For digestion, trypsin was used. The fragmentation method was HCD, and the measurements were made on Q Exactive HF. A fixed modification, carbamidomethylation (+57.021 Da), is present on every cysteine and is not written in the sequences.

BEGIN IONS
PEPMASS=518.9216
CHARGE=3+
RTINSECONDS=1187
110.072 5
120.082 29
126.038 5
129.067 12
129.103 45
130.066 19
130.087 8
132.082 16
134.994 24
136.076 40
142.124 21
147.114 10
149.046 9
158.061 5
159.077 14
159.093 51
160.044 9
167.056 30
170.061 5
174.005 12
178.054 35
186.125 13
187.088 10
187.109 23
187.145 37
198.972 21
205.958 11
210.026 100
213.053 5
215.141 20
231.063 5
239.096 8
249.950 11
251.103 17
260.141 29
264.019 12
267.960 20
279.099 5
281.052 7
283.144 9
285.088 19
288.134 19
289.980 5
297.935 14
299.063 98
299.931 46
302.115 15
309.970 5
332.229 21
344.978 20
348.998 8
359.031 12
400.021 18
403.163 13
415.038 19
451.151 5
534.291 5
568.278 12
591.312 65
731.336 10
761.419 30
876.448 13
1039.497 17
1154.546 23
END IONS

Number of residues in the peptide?
14 residues.

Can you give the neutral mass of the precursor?
1553.743 Da, i.e. (m/z − 1.00728) × 3.

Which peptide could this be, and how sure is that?
ITWDYDGIGSN(deam)GKK (high, 98%)

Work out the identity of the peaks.
129.10,y1-H2O+
130.09,y1-NH3+
136.08,immonium Y
147.11,y1+
159.09,immonium W
187.15,a2+
215.14,b2+
332.23,y3+
403.16,int TWD
451.15,int DYDG
534.29,y5+
591.31,y6+
761.42,y8+
876.45,y9+
1154.55,y11+

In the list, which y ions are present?
y1, y3, y5, y6, y8, y9 and y11.

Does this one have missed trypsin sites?
1 found, after K13.